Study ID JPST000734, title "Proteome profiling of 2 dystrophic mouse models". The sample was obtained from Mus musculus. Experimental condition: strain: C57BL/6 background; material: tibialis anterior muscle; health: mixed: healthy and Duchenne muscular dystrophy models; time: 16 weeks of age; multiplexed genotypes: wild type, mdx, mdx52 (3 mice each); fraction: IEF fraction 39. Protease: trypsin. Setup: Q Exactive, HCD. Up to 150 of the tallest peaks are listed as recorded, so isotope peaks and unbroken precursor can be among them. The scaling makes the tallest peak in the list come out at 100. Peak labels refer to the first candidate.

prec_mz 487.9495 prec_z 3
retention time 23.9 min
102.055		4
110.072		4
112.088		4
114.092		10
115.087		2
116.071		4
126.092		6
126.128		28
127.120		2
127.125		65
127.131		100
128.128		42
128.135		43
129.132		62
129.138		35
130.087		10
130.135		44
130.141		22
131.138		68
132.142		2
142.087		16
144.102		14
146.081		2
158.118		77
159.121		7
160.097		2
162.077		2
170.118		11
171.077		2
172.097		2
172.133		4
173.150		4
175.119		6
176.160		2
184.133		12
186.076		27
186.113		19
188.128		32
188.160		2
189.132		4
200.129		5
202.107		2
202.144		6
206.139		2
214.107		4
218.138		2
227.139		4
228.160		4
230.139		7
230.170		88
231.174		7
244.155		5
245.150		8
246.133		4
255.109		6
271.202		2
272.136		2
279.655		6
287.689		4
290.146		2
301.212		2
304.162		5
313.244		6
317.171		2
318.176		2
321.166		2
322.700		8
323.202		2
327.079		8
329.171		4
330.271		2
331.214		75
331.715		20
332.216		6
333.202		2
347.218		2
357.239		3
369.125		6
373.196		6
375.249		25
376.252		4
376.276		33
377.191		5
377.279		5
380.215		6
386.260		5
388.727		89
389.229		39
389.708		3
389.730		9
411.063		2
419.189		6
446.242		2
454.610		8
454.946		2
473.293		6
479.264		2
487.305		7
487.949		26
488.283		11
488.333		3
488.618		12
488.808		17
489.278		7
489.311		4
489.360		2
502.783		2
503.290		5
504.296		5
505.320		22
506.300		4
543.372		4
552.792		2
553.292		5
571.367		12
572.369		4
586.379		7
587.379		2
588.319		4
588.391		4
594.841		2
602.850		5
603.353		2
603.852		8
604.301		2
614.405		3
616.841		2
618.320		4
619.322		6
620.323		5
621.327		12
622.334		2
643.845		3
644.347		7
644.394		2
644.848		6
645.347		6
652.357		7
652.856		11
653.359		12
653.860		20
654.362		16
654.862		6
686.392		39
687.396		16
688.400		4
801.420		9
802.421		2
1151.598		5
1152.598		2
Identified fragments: 127.131 reporter, 388.727 y4 2+, 230.170 tag ion, 331.214 y3 2+, 131.138 reporter, 127.125 reporter, 129.132 reporter, 130.135 reporter, 128.135 reporter, 128.128 reporter, 686.392 b3, 389.229 y4 2+ iso1, 129.138 reporter, 376.276 y1, 126.128 reporter, 487.949 prec 3+, 130.141 reporter, 505.320 y2, 331.715 y3 2+ iso1, 687.396 b3 iso1, 488.618 prec 3+ iso2, 571.367 b2, 488.283 prec 3+ iso1, 389.730 y4 2+ iso2, 801.420 b4, 322.700 y3-NH3 2+, 231.174 tag ion iso1, 487.305 y2-H2O, 380.215 y4-NH3 2+, 332.216 y3 2+ iso2, 377.279 y1 iso1, 244.155 y2-H2O 2+, 543.372 a2, 688.400 b3 iso2, 112.088 R-NH3 immonium, 572.369 b2 iso1, 102.055 E immonium, 479.264 b5 2+, 127.120 reporter, 323.202 y3-NH3 2+ iso1, 446.242 y5 2+, 644.394 y3-NH3, 802.421 b4 iso1, 132.142 reporter iso1
Peptide: [TMT6plex]-LK[Succinyl]DDREK[TMT6plex] [0.90]
Molecular formula: C57[13C]8H110N14[15N]2O21
Calculated mass: 1460.8241 Da
Precursor mass error: +1.8 ppm
Bond coverage: 5 of 6
Protein: Cytoplasmic dynein 1 heavy chain 1 (Dync1h1, Q9JHU4)
Neutral mass: 1460.827 Da